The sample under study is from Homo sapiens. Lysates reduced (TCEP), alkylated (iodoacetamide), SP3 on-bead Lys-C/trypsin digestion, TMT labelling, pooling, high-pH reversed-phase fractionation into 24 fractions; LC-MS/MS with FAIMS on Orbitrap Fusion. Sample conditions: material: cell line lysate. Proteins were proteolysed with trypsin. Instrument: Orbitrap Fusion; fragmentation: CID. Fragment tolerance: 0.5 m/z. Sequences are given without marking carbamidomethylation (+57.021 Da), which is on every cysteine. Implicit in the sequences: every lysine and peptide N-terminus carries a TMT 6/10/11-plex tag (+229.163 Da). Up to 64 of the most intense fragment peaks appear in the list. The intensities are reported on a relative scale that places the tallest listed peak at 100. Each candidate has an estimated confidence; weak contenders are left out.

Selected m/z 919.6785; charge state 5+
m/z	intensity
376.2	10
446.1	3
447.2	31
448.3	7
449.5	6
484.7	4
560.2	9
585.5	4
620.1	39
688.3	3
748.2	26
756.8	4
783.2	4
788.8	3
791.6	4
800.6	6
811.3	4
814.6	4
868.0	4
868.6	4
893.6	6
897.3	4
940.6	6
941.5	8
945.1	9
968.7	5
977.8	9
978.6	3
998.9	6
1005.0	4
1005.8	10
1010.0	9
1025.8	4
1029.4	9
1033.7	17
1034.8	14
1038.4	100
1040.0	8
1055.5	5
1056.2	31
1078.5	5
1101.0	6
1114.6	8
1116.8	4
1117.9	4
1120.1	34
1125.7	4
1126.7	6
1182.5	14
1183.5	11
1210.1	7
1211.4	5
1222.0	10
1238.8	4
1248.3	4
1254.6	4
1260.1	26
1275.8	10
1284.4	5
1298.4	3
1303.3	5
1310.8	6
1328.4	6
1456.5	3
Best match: QNLLQAAGNVGQASGELLQQIGESDTDPHFQDALMQLAK (confidence 0.90)
Modified residues: only the fixed ones
Theoretical neutral mass: 4593.3539 Da
Error: +0.5 ppm
Share of listed intensity explained: 21%
Bond coverage: 10 of 38
From protein: Talin-1 (TLN1, Q9Y490)
Residues: 635-673
Observed mass: 4593.356 Da
Stretches of unproven order: Q1-L3, L4-A6, G8-V10, G11-Q20, G22-M35
Marked peaks:
376.2: y1
447.2: y2
448.3: y2 13C
560.2: y3
585.5: b3
620.1: b10^2+
688.3: y4
897.3: b6
968.7: b7
1125.7: b20^2+
1182.5: b21^2+
1238.8: b10